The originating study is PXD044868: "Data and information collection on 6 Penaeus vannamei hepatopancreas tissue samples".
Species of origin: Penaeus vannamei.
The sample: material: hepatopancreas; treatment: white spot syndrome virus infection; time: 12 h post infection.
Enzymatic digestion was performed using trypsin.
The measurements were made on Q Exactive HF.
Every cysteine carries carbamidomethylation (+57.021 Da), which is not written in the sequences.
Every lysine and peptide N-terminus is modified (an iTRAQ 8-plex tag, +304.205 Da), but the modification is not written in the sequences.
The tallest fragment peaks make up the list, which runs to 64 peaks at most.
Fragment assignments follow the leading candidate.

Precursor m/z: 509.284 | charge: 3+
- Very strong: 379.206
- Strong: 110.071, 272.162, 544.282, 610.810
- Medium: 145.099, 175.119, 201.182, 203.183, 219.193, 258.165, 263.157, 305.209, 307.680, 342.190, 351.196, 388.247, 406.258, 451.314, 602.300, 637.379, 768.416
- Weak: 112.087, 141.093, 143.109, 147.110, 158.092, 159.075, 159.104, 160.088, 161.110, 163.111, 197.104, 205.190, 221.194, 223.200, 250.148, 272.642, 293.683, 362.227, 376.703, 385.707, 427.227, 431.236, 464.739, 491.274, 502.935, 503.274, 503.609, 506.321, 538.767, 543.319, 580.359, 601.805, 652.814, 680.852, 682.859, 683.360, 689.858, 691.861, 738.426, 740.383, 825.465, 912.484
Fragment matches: 451.31: y1 +K | 580.36: y2 +E | 637.38: y3 +G | 738.43: y4 +T | 825.47: y5 +S | 912.48: y6 +S | 406.26: b1 +T | 543.32: b2 +H | 272.16: b2(2+) | 307.68: b3(2+) +A | 351.20: b4(2+) +S | 263.16: b2-H2O(2+) | 342.19: b4-H2O(2+) | 385.71: b5-H2O(2+) | 464.74: b7-H2O(2+) | 503.61: p-NH3(3+) | 110.07: immonium H | 305.21: whole tag
Proposed sequence: THASSTGEK
Confidence: 99%
Other contenders: n/a
Modified residues: only the fixed ones | Chemical formula: C50[13C]14H108N18[15N]2O22 | Intensity explained: 35% | Bond coverage: 8 of 8 | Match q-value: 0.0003 | Protein match: VAMP-associated protein (C7M84_004512, A0A423TKA1) | Location: 196-204 | Species: Penaeus vannamei | Neutral mass: 1524.830 Da | Stretches of unproven order: none